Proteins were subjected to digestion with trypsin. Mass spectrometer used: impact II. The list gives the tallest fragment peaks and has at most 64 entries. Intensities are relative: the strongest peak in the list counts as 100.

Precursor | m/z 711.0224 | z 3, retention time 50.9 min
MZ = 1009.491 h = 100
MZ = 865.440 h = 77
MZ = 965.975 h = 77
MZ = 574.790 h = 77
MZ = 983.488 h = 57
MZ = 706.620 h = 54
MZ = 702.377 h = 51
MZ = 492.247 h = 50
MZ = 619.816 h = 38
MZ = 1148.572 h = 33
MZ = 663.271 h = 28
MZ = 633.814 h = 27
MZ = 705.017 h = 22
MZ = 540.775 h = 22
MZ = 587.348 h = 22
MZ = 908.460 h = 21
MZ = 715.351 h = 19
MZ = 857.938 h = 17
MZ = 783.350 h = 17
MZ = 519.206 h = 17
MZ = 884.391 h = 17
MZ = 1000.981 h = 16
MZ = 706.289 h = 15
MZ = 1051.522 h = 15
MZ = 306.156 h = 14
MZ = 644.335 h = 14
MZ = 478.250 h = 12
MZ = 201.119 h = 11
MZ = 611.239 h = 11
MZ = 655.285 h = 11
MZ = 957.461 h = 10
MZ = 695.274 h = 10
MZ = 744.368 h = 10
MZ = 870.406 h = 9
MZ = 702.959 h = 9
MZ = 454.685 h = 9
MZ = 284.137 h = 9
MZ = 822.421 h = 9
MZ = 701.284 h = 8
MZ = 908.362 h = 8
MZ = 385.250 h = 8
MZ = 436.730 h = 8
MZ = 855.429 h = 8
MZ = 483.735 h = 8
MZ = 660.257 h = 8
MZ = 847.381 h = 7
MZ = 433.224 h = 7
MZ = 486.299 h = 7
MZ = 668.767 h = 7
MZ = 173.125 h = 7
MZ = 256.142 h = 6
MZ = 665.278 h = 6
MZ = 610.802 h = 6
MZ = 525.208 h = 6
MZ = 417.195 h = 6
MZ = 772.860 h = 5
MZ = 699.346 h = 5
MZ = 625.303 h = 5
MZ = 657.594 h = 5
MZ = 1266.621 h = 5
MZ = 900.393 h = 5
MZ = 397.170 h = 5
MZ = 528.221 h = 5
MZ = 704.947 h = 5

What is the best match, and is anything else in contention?
  ISDTARPNQPWYDTTPLR	near certain

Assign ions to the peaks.
m/z 256.142: internal-PW-CO
m/z 284.137: internal-PW
m/z 417.195: b4
m/z 433.224: y7²⁺
m/z 483.735: b9-NH3²⁺
m/z 486.299: y4
m/z 492.247: b9²⁺
m/z 540.775: b10²⁺
m/z 574.790: y9²⁺
m/z 587.348: y5
m/z 625.303: b11-NH3²⁺
m/z 633.814: b11²⁺
m/z 644.335: b6
m/z 702.377: y6
m/z 705.017: prec-H2O³⁺
m/z 715.351: b12²⁺
m/z 744.368: y12²⁺
m/z 772.860: b13²⁺
m/z 822.421: y13²⁺
m/z 855.429: b8
m/z 857.938: y14²⁺
m/z 865.440: y7
m/z 908.460: y15²⁺
m/z 957.461: y16-NH3²⁺
m/z 965.975: y16²⁺
m/z 983.488: b9
m/z 1000.981: y17-NH3²⁺
m/z 1009.491: y17²⁺
m/z 1051.522: y8
m/z 1148.572: y9
m/z 1266.621: b11

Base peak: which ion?
The peak at m/z 1009.491 belongs to y17²⁺, i.e. the last 17 residues (SDTARPNQPWYDTTPLR), charge 2+.